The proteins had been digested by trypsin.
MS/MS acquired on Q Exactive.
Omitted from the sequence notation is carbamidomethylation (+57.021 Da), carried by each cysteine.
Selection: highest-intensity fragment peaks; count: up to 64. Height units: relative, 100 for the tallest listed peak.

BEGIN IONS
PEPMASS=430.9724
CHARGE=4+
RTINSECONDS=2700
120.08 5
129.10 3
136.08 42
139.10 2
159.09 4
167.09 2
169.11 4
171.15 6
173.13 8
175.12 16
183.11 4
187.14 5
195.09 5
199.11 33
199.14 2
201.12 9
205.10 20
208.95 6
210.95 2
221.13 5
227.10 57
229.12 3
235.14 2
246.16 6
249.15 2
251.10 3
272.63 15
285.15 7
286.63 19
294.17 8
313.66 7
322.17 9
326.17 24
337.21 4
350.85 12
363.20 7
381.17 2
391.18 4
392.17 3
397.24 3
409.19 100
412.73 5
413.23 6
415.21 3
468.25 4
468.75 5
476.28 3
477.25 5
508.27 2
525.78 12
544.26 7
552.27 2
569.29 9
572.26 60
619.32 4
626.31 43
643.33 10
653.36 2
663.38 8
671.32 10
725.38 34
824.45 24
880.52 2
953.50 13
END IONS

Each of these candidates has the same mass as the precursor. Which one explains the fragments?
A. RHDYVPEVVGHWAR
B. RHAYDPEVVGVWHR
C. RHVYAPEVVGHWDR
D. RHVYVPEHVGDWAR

RHDYVPEVVGHWAR, labeled A.

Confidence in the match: 99%
Ion assignments: y1 = 175.12, y2 = 246.16, y4 = 569.29, y4^2 = 285.15, y5 = 626.31, y5^2 = 313.66, y6 = 725.38, y6^2 = 363.20, y7 = 824.45, y7^2 = 412.73, y8 = 953.50, y8^2 = 477.25, y9^2 = 525.78, y9^3 = 350.85, b2 = 294.17, b3 = 409.19, b3^2 = 205.10, b4 = 572.26, b4^2 = 286.63, b5 = 671.32, y3-17 = 415.21, y4-17 = 552.27, y8-18^2 = 468.25, b3-18 = 391.18, b3-17 = 392.17, a4 = 544.26, a5 = 643.33, internal GH-28 = 167.09, internal VV-28 = 171.15, internal GH = 195.09, internal PE-28 = 199.11, internal VV = 199.14, internal EV-28 = 201.12, internal PE = 227.10, internal EV = 229.12, internal VPE = 326.17, internal GHW = 381.17, internal PEVVGH = 619.32, immonium Y = 136.08, immonium W = 159.09